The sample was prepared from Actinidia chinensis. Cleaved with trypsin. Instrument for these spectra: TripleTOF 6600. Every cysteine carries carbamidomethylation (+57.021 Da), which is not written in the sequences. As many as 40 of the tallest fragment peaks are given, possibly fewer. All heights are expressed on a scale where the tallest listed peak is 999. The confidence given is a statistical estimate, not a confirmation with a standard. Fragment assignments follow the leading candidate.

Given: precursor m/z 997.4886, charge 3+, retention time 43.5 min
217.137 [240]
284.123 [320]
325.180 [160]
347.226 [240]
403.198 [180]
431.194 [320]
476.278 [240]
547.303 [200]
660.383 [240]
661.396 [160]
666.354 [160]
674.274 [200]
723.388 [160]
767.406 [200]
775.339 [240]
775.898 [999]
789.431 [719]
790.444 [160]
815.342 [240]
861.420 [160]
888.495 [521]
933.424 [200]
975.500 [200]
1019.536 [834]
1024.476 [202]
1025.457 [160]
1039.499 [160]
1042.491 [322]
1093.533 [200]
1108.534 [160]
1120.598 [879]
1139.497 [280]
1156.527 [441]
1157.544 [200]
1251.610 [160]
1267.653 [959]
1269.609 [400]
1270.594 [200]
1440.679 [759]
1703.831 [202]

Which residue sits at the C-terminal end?
K, lysine.

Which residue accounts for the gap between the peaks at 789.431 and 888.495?
Gap 99.064: valine (V), residue mass 99.068.

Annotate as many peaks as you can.
ion	m/z
a2	217.137
PGE internal	284.123
y3	347.226
a4	403.198
b4	431.194
y4	476.278
y5	547.303
y6	660.383
b6	674.274
b7	775.339
y14++	775.898
y7	789.431
y16++	861.420
y8	888.495
y9	1019.536
b10-H2O	1024.476
b10-NH3	1025.457
b10	1042.491
y10	1120.598
b11-NH3	1139.497
b11	1156.527
b12-H2O	1251.610
y11	1267.653
b12	1269.609
b14	1440.679
y16-H2O	1703.831

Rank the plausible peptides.
* LMEGENTGPINIGNPGEFTMVELAETVK (0.99)

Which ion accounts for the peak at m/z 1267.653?
The ion at m/z 1267.653 is y11, corresponding to the last 11 residues (FTMVELAETVK), charge 1+.

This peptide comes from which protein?
UDP-glucuronate decarboxylase (CEY00_Acc03670, A0A2R6RTC5), residues 251 to 278.

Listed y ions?
y3, y4, y5, y6, y7, y8, y9, y10, y11, y14 and y16.